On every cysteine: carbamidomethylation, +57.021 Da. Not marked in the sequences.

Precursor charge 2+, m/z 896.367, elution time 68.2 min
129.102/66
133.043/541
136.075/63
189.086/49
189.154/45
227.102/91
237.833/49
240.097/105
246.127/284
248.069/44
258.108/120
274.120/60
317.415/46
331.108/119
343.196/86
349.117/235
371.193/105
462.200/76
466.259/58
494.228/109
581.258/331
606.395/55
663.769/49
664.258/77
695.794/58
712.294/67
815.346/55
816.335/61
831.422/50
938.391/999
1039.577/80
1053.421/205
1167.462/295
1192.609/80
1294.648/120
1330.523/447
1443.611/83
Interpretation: TSCLYNDPEMSSMEK
Confidence in the match: 99%
Modified residues: only the fixed ones; Formula: C72H114N18O29S3; Intensity explained: 76%; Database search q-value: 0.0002; From protein: Protein prune homolog 2 (Prune2, Q52KR3); Residues: 3060-3074; Taxon: Mus musculus; Measured neutral mass: 1790.719 Da; Order taken from the database: T1-S2, P8-E9, S12-K15
Peak labels: y1-18 129.102; C(cam) immonium 133.043; Y immonium 136.075; b2 189.086; internal PE 227.102; internal CL-28 246.127; internal SC 248.069; internal CL 274.120; b3-18 331.108; b3 349.117; b4 462.200; y4 494.228; y5 581.258; y6 712.294; y8 938.391; y9 1053.421; y10 1167.462; y11 1330.523; y12 1443.611

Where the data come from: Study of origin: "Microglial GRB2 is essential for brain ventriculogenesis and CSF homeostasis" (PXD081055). organism=Mus musculus. Proteolysis was carried out with trypsin. Instrument and fragmentation method: Q Exactive Plus, HCD.